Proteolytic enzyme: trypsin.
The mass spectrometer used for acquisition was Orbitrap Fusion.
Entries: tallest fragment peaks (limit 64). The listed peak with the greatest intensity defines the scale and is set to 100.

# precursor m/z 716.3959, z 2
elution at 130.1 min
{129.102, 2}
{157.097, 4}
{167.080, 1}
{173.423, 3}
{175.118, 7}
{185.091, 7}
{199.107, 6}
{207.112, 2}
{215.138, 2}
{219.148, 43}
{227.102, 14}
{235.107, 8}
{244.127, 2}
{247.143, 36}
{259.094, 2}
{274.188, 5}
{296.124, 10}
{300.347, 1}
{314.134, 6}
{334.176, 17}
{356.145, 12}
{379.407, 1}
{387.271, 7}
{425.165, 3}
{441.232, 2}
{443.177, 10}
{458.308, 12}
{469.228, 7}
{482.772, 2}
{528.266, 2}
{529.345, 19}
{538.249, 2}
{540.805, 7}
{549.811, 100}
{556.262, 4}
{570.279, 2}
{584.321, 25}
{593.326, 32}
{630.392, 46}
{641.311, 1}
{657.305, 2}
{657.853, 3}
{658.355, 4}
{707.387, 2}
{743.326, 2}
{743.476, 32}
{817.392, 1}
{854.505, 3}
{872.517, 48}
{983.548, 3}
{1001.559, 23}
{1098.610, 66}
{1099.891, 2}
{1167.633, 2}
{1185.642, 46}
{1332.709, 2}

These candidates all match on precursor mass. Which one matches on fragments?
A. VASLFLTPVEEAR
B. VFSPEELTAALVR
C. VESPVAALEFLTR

B - VFSPEELTAALVR. Matched ions (b and y): 2 for A, 16 for B and 2 for C.

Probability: 99%
What each peak is: 175.118 is y1; 274.188 is y2; 387.271 is y3; 458.308 is y4; 529.345 is y5; 630.392 is y6; 743.476 is y7; 872.517 is y8; 1001.559 is y9; 1098.610 is y10; 549.811 is y10^2; 1185.642 is y11; 593.326 is y11^2; 1332.709 is y12; 247.143 is b2; 334.176 is b3; 854.505 is y8-H2O; 983.548 is y9-H2O; 540.805 is y10-H2O^2; 1167.633 is y11-H2O; 584.321 is y11-H2O^2; 657.853 is y12-H2O^2; 219.148 is a2; 707.387 is precursor-H2O^2; 157.097 is int. SP-CO; 167.080 is int. SP-H2O; 185.091 is int. SP; 199.107 is int. PE-CO; 207.112 is int. FS-CO; 215.138 is int. LT; 227.102 is int. PE; 235.107 is int. FS; 244.127 is int. TAA; 259.094 is int. EE; 296.124 is int. SPE-H2O; 314.134 is int. SPE; 356.145 is int. PEE; 443.177 is int. SPEE; 469.228 is int. PEEL; 570.279 is int. PEELT; 641.311 is int. PEELTA; 658.355 is y12-H2O^2 isotope